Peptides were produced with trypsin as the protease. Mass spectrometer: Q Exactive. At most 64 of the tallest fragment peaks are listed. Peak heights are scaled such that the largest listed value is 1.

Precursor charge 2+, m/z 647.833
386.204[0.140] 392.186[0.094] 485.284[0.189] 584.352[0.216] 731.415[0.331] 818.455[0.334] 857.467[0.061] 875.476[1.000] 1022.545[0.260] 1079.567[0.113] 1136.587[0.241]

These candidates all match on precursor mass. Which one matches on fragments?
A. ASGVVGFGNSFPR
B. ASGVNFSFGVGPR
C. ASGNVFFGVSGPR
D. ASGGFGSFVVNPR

Candidate D.

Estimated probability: 99%
What each peak is:
mz,ion
485.284,y4+
584.352,y5+
731.415,y6+
818.455,y7+
857.467,y8-H2O+
875.476,y8+
1022.545,y9+
1079.567,y10+
1136.587,y11+